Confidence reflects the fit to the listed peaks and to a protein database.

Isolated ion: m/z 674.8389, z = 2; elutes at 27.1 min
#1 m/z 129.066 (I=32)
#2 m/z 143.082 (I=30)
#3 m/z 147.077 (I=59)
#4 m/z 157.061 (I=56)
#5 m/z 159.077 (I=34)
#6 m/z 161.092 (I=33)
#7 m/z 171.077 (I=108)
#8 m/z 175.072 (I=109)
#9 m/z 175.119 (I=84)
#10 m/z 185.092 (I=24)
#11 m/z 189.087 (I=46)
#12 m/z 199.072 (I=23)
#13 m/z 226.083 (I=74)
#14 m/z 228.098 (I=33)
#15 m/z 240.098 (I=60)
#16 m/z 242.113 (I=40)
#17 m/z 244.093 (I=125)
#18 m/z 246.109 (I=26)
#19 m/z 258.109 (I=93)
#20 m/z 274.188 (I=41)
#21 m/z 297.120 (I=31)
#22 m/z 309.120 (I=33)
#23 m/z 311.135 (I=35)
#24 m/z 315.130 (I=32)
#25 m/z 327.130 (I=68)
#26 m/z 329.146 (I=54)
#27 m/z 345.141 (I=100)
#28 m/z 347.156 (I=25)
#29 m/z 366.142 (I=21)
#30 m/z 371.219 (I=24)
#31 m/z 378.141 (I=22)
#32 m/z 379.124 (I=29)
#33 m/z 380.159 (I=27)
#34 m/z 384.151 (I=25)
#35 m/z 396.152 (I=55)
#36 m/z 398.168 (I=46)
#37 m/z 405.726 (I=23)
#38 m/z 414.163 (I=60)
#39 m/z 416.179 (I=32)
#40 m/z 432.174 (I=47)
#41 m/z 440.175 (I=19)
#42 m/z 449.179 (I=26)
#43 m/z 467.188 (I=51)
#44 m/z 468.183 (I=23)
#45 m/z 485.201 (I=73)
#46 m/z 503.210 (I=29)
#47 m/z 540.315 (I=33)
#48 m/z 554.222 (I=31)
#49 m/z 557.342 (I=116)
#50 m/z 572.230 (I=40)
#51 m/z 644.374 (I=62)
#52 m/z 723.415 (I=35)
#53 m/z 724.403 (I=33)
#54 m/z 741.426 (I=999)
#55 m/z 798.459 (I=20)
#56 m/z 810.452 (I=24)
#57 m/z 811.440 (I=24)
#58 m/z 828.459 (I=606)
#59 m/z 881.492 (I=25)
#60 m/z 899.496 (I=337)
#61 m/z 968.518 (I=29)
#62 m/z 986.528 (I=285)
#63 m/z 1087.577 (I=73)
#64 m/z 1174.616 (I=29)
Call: SSSTSASPSPSVVR
Reliability: 0.99
Other candidates: none
PTMs: none
Theoretical neutral mass: 1347.6630 Da
Explained intensity: 76%
Backbone bonds with an ion: 10 of 13
Residues the ladder does not order: P10-V12
Peaks accounted for: {"147.077": "a2", "157.061": "b2-H2O", "159.077": "SA internal", "161.092": "ST-CO internal", "171.077": "ST-H2O internal", "175.072": "b2", "175.119": "y1", "185.092": "SP internal", "189.087": "ST internal", "228.098": "SAS-H2O internal", "244.093": "b3-H2O", "246.109": "SAS internal", "274.188": "y2", "345.141": "b4-H2O", "347.156": "STSA internal", "371.219": "y7++", "405.726": "y8-H2O++", "432.174": "b5-H2O", "503.210": "b6-H2O", "540.315": "y5-NH3", "557.342": "y5", "644.374": "y6", "723.415": "y7-H2O", "724.403": "y7-NH3", "741.426": "y7", "810.452": "y8-H2O", "811.440": "y8-NH3", "828.459": "y8", "881.492": "y9-H2O", "899.496": "y9", "968.518": "y10-H2O", "986.528": "y10", "1087.577": "y11", "1174.616": "y12"}

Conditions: The material is from Drosophila melanogaster. Protease used: trypsin. Instrument = Q Exactive; fragmentation = HCD.